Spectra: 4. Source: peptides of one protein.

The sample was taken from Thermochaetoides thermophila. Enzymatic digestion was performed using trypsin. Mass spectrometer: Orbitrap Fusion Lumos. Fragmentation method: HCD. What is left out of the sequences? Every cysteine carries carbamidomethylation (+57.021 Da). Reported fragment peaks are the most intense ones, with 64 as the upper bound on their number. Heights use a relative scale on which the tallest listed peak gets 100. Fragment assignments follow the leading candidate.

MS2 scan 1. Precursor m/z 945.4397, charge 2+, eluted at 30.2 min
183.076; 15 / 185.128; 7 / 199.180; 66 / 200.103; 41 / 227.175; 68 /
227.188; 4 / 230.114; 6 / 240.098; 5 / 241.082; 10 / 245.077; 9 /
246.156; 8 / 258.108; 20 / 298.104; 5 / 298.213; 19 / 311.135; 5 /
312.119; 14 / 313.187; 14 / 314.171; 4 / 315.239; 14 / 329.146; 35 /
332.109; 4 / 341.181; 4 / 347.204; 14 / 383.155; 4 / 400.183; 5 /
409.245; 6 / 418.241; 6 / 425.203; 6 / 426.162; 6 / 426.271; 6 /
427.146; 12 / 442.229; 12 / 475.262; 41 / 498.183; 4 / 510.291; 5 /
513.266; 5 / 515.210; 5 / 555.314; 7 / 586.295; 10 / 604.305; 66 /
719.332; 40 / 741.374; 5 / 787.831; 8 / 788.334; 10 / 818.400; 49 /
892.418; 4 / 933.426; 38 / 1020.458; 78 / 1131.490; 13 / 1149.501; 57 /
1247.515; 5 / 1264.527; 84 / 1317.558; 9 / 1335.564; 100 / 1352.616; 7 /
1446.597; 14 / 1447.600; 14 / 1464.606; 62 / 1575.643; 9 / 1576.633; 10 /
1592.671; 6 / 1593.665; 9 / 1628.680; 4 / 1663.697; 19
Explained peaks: 185.128 is internal LA, 199.180 is a2, 200.103 is internal AQ, 227.175 is b2, 230.114 is internal GAT, 240.098 is internal QE-18, 245.077 is internal DE, 246.156 is y2, 258.108 is internal QE, 298.213 is b3, 311.135 is internal AQE-18, 313.187 is internal LAQ, 329.146 is internal AQE, 332.109 is internal DES, 347.204 is y3, 400.183 is internal AQEA, 409.245 is b4-17, 418.241 is y4, 426.271 is b4, 442.229 is internal LAQE, 475.262 is y5, 555.314 is b5, 586.295 is y6-18, 604.305 is y6, 719.332 is y7, 741.374 is b7, 787.831 is y15-18(2+), 788.334 is y15-18(2+)+i, 818.400 is y8, 933.426 is y9, 1020.458 is y10, 1131.490 is y11-18, 1149.501 is y11, 1264.527 is y12, 1317.558 is y13-18, 1335.564 is y13, 1446.597 is y14-18, 1447.600 is y14-18+i, 1464.606 is y14, 1575.643 is y15-17, 1576.633 is y15-17+i, 1592.671 is y15, 1593.665 is y15+i, 1663.697 is y16
Proposed peptides: {"LLAQEADESDVDEGATAR": 0.99}

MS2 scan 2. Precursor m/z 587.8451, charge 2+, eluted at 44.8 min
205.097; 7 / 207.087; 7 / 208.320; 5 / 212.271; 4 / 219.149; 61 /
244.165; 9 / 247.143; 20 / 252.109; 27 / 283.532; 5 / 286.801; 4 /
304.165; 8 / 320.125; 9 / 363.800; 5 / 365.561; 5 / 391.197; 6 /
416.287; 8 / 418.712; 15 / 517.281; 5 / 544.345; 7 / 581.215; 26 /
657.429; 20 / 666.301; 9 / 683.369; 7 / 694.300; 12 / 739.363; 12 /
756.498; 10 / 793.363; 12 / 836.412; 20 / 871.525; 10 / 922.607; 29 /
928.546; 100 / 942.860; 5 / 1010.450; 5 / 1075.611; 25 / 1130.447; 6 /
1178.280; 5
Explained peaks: 205.097 is internal FG, 219.149 is a2, 247.143 is b2, 304.165 is b3, 320.125 is internal FGD, 416.287 is y4, 544.345 is y5, 657.429 is y6, 756.498 is y7, 871.525 is y8, 928.546 is y9, 1075.611 is y10
Proposed peptides: {"VFGDVLQAVVK": 0.99}

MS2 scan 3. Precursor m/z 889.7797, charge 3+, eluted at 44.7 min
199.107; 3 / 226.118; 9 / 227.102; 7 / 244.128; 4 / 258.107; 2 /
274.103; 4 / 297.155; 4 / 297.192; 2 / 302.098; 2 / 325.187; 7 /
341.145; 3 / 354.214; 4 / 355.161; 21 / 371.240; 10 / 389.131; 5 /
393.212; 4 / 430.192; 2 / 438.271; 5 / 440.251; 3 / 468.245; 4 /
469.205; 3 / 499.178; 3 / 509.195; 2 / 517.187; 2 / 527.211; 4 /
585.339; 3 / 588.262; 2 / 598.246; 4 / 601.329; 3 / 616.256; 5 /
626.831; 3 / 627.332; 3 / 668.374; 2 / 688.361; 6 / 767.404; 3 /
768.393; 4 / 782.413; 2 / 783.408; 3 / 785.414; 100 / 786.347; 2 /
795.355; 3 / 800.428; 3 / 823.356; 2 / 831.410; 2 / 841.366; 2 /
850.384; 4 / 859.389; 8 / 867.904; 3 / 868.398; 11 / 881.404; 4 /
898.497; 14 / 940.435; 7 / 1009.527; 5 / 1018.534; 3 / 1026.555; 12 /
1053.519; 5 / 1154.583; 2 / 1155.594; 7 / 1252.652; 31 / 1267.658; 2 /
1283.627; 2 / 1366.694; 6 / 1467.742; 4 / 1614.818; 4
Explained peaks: 199.107 is internal PE-28, 226.118 is b3-18, 227.102 is internal PE, 244.128 is b3, 258.107 is internal EQ, 274.103 is internal SAD, 297.155 is b4-18, 302.098 is internal ADD, 325.187 is internal PGAV, 341.145 is internal NPE, 354.214 is y3-17, 355.161 is internal PEQ, 371.240 is y3, 389.131 is internal SADD, 393.212 is y7(2+), 430.192 is b5, 438.271 is internal PGAVL, 468.245 is internal PEQI, 469.205 is internal NPEQ, 527.211 is b6-18, 585.339 is internal PGAVLF, 588.262 is a7, 598.246 is b7-18, 601.329 is y5, 616.256 is b7, 626.831 is y11(2+), 627.332 is y11(2+)+i, 688.361 is y6, 767.404 is y7-18, 768.393 is y7-17, 785.414 is y7, 823.356 is b10-18, 841.366 is b10, 898.497 is y8, 940.435 is b11, 1009.527 is y9-17, 1026.555 is y9, 1053.519 is b12, 1155.594 is y10, 1252.652 is y11, 1283.627 is b14-18, 1366.694 is y12, 1467.742 is y13, 1614.818 is y14
Proposed peptides: {"GVSADDAPGAVLFTNPEQIPSTEPVR": 0.99}

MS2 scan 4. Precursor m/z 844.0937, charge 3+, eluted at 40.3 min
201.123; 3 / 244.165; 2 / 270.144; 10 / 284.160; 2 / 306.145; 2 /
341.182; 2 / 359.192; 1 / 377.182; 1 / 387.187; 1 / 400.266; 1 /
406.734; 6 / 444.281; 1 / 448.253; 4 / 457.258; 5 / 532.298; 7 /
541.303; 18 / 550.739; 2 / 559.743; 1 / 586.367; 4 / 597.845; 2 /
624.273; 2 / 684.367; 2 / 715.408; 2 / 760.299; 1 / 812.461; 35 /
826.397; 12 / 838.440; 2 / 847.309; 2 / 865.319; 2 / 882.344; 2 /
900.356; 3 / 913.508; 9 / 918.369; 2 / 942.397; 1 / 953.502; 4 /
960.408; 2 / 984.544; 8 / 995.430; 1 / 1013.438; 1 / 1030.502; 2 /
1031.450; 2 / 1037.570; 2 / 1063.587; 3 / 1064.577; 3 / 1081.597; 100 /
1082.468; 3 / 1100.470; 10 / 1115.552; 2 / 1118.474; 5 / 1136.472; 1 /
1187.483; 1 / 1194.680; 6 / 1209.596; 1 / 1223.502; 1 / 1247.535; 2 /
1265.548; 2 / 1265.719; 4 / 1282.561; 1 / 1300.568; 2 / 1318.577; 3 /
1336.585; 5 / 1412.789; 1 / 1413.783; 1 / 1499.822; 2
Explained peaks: 201.123 is b2, 244.165 is y2, 270.144 is internal PAT, 284.160 is b3-18, 306.145 is internal ASF, 341.182 is b4-18, 359.192 is b4, 377.182 is internal ASFA, 387.187 is internal TGLD, 400.266 is y3, 406.734 is y7(2+), 448.253 is y8-18(2+), 457.258 is y8(2+), 532.298 is y10-18(2+), 541.303 is y10(2+), 586.367 is y5, 597.845 is y11(2+), 715.408 is y6, 812.461 is y7, 913.508 is y8, 942.397 is b9-18, 960.408 is b9, 984.544 is y9, 1013.438 is b10-18, 1031.450 is b10, 1063.587 is y10-18, 1064.577 is y10-17, 1081.597 is y10, 1100.470 is b11-18, 1118.474 is b11, 1194.680 is y11, 1247.535 is b12-18, 1265.548 is b12, 1265.719 is y12, 1318.577 is b13-18, 1336.585 is b13, 1412.789 is y13, 1413.783 is y13+i, 1499.822 is y14
Proposed peptides: {"LSTGLDDEEASFAIPATPESVRPK": 0.99}

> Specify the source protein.
Uncharacterized protein (CTHT_0054260, G0SBP0, Chaetomium thermophilum).